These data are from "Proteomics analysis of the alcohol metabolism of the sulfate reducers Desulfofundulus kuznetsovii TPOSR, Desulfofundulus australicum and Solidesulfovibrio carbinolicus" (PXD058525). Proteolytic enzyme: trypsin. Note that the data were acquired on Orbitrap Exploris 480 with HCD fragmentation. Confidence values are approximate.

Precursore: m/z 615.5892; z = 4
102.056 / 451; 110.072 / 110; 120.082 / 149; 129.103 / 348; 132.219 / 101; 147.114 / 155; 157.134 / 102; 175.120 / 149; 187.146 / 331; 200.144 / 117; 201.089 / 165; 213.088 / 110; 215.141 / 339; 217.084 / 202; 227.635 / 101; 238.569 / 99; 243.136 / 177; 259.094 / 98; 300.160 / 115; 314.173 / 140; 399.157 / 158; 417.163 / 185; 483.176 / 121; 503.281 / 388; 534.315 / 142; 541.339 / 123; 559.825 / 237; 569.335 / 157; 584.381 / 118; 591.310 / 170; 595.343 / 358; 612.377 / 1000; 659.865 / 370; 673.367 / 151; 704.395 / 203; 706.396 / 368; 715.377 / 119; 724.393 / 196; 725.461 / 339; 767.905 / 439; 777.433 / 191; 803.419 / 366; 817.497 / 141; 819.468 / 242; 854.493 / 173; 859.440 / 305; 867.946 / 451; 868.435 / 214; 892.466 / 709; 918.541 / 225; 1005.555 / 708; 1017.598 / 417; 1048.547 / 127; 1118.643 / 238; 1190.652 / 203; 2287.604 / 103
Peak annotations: 147.114 -> y1 +K; 534.315 -> y4 +HHL; 706.396 -> y6 +TA; 777.433 -> y7 +A; 892.466 -> y8 +D; 1005.555 -> y9 +L; 503.281 -> y9++; 1118.643 -> y10 +I; 559.825 -> y10++; 595.343 -> y11++ +A; 659.865 -> y12++ +E; 724.393 -> y13++ +E; 767.905 -> y14++ +S; 803.419 -> y15++ +A; 867.946 -> y16++ +E; 673.367 -> y19+++ +GLI; 200.144 -> b2 +AK; 612.377 -> b6; 725.461 -> b7 +I; 854.493 -> b8 +E; 129.103 -> y1-H2O; 715.377 -> y13-H2O++; 859.440 -> y16-NH3++; 584.381 -> a6; 201.089 -> internal-EA; 215.141 -> internal-EL-CO; 217.084 -> internal-SE; 243.136 -> internal-EL; 259.094 -> internal-EE; 300.160 -> internal-ELG; 314.173 -> internal-IEA; 417.163 -> internal-EASE; 102.056 -> immonium E; 110.072 -> immonium H
Leading candidate: AKELGLIEASEEAILDATAHHLK [0.99]
Modifications: none | Elemental formula: C108H179N29O36 | Monoisotopic mass: 2458.3068 Da | Precursor error: +8.5 ppm | Intensity explained: 73% | Cleavages seen: 16 of 22 | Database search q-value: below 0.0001 | From protein: Threonine synthase (thrC, A0A4P6I2E1) | Neutral mass: 2458.328 Da